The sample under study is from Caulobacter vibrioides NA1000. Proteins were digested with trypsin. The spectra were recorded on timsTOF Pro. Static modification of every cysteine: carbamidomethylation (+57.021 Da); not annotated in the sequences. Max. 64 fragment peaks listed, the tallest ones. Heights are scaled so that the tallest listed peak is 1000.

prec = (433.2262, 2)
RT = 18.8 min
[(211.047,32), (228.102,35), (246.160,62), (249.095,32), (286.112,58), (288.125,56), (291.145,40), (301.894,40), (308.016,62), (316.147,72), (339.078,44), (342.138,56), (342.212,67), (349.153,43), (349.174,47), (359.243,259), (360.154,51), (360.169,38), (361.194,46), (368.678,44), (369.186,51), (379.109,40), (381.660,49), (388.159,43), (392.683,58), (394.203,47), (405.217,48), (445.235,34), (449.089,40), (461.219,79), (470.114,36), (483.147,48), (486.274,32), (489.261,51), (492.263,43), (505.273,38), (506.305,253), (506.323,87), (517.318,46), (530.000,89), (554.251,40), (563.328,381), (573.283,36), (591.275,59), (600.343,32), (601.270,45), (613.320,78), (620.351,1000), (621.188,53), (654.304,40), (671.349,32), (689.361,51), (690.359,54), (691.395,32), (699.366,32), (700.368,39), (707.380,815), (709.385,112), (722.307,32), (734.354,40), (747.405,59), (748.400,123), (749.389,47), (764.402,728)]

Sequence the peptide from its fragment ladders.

Charge 2+ and m/z 433.2262 put the neutral mass of the precursor at 864.438 Da.

y series, C-terminal residue first, counted from water plus a proton (19.018):
y2 246.160: +227.142 = maybe A + R, or L/I + N, or Q + V; order not shown
y3 359.243: +113.083 = L/I
y4 506.305: +147.062 = F
y5 563.328: +57.023 = G
y6 620.351: +57.023 = G
y7 707.380: +87.029 = S
y8 764.402: +57.022 = G
Step from the last y ion to MH+: 101.04 = T

These steps get as far as TGSGGFL[gap 227.142], leaving the gaps open. Mass does not tell L from I, so L stands for either.

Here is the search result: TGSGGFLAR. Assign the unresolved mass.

AR accounts for the 227.142 gap (calc. 227.138).
Whole peptide: calculated 864.445 Da, measured 864.438.

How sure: highly likely, 90%
Ion assignments:
246.160 → y2+
359.243 → y3+
506.305 → y4+
563.328 → y5+
620.351 → y6+
707.380 → y7+
764.402 → y8+
360.154 → b5+
342.212 → y3-NH3+
689.361 → y7-H2O+
690.359 → y7-NH3+
228.102 → b3-H2O+
342.138 → b5-H2O+